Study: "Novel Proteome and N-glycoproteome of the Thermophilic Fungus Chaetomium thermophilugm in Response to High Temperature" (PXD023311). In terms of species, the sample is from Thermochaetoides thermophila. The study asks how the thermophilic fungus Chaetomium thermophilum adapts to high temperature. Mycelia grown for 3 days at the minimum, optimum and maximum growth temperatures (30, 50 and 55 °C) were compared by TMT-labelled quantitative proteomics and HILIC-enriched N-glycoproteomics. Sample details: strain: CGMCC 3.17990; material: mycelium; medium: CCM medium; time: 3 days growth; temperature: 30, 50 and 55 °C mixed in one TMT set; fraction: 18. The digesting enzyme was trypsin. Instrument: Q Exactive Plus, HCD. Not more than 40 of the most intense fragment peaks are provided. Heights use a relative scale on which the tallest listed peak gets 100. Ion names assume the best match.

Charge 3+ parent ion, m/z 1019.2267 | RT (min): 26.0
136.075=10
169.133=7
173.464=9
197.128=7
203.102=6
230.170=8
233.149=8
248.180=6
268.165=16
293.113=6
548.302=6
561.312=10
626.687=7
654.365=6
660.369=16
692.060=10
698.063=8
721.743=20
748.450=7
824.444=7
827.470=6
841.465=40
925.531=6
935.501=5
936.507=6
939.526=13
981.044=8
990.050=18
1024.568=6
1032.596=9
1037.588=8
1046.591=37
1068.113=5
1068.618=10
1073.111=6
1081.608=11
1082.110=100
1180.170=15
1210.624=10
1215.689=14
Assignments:
- 233.149: y2
- 981.044: y16^2+
- 1073.111: y18^2+
- 824.444: b5
- 1024.568: b7
- 548.302: b8^2+
- 1210.624: b9
- 841.465: b11^2+
- 939.526: b13^2+
- 990.050: b14^2+
- 1046.591: b15^2+
- 1082.110: b16^2+
- 1180.170: b18^2+
- 1215.689: b19^2+
- 1037.588: b15-18^2+
- 169.133: int(PV-28)
- 197.128: int(PV)
- 203.102: int(TT)
- 268.165: int(APV)
- 293.113: int(YE)
- 136.075: imm. Y
- 230.170: cleaved tag
Sequence: [+229.1629]-EAH[+57.0215]TVSIADNK[+229.1629]PVTLAPVAYETTI 60%; else [+229.1629]-E[+57.0215]AHTVSIADNK[+229.1629]PVTLAPVAYETTI 10%
Positional isomers that this scan does not fully resolve.
Precursor neutral mass: 3054.658 Da